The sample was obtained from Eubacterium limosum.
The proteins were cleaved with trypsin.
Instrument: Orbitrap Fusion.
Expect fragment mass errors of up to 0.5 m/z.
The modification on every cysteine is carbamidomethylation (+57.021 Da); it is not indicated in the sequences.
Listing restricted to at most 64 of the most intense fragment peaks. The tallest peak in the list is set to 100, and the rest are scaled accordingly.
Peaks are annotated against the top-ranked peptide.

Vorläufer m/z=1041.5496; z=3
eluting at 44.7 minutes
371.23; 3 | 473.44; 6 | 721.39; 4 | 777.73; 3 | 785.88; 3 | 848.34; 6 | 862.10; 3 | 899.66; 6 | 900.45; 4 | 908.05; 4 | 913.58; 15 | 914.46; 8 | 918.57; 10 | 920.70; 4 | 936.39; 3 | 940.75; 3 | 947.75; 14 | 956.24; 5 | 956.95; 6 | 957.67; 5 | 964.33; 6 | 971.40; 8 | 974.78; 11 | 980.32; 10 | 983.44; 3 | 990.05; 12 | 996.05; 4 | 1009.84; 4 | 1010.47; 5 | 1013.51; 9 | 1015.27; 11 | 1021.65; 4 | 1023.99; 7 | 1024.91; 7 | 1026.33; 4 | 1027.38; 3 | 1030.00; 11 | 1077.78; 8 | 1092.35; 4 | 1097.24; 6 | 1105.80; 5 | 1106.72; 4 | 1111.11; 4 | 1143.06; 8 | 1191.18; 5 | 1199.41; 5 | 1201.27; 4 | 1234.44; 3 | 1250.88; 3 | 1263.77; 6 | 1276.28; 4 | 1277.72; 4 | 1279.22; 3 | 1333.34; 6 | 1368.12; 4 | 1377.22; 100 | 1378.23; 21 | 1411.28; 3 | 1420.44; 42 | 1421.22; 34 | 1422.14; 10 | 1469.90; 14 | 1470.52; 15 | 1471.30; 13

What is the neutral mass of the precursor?
The neutral mass is 3121.627 Da, from (m/z − 1.00728) × 3.

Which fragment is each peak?
b4+ (371.23), y4+ (473.44), y13++ (777.73), y15++ (899.66), y8+ (913.58), y8+ 13C (914.46), y23+++ (918.57), y16++ (956.24), y25+++ (980.32), b19++ (1105.80), y19++ (1143.06), y20++ (1199.41), y21++ (1263.77), y24++ (1420.44), y25++ (1469.90)

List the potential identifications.
ALVSPEEIMEIIDEIREELPTELVQAR
Probability correct: 99%
Lower-ranked matches: nothing close

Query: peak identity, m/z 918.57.
m/z 918.57 is identified as y23+++, representing the last 23 residues (PEEIMEIIDEIREELPTELVQAR), charge 3+.